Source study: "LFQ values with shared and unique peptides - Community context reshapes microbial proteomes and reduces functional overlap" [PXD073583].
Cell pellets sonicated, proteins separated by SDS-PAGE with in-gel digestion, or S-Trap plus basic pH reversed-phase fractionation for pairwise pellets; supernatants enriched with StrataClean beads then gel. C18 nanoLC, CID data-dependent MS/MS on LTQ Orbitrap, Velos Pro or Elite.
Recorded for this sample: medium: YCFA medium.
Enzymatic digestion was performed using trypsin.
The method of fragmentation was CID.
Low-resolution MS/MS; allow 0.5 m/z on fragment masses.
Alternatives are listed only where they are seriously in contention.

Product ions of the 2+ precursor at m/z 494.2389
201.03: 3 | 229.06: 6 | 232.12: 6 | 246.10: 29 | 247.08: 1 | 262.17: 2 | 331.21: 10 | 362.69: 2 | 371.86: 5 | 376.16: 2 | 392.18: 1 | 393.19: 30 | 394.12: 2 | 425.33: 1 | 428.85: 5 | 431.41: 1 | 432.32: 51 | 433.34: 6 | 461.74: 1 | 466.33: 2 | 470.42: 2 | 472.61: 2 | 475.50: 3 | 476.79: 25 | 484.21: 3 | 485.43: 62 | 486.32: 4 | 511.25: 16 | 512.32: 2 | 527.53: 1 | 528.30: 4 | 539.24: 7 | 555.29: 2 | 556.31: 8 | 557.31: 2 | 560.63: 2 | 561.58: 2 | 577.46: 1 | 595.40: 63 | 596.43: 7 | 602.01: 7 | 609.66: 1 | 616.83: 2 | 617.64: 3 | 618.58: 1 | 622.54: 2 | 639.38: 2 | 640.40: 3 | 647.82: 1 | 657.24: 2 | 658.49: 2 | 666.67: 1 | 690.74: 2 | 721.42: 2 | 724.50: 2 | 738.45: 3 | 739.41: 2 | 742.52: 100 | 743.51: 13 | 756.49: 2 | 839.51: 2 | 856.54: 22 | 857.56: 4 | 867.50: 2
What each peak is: 232.12 (y2), 331.21 (y3), 432.32 (y4), 595.40 (y5), 742.52 (y6), 371.86 (y6(2+)), 856.54 (y7), 428.85 (y7(2+)), 246.10 (b2), 393.19 (b3), 556.31 (b4), 756.49 (b6), 724.50 (y6-H2O), 839.51 (y7-NH3), 229.06 (b2-NH3), 539.24 (b4-NH3), 640.40 (b5-NH3), 738.45 (b6-H2O), 528.30 (a4), 485.43 (precursor-H2O(2+)), 394.12 (b3 isotope), 433.34 (y4 isotope), 557.31 (b4 isotope), 596.43 (y5 isotope), 743.51 (y6 isotope), 857.56 (y7 isotope)
Assignment: MNFYTVGR
Confidence: 0.99
Protein match: Phosphoglucomutase (SAMN02745229_01555, A0A1M5YL40)
Residues: 67-74
Order not shown by the fragments: G7-R8